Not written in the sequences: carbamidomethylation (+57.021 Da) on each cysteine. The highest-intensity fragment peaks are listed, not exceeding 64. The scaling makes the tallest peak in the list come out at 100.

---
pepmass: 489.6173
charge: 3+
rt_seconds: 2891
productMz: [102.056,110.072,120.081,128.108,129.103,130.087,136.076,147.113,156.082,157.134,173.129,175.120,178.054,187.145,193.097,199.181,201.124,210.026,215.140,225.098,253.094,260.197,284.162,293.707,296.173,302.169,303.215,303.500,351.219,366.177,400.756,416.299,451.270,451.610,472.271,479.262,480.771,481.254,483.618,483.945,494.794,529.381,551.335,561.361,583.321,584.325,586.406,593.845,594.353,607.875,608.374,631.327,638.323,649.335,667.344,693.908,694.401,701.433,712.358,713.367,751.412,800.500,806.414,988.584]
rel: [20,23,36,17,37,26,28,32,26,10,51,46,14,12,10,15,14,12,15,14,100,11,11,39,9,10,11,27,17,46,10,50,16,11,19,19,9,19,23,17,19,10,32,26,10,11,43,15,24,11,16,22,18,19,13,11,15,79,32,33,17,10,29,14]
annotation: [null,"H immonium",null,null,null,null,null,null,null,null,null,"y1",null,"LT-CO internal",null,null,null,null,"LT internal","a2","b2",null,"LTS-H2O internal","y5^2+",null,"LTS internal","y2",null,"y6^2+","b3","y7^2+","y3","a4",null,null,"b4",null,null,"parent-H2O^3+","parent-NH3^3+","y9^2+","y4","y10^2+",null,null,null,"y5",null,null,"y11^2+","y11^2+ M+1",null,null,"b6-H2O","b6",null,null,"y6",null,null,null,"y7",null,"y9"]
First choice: DHILTSVDGILKR
Confidence in the match: 99%
Mods: none | Chemical formula: C64H111N19O20 | Calculated monoisotopic mass: 1465.8253 Da | Error: +3.3 ppm | Explained intensity: 51% | Backbone bonds with an ion: 10 of 12 | From protein: Aldo/keto reductase family oxidoreductase (KB449_33520, A0ABT6TSR2) | Residues: 93-105 | Order not fixed by the main ion series: D1-H2, T5-S6

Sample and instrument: The sample is from Cohnella sp. Sample conditions: strain: 56 VKM B-36720; genome: JAZDQE000000000; material: culture supernatant (secretome); extract: in-gel tryptic digest. Digestion protease: trypsin. These are HCD spectra acquired on Q Exactive HF.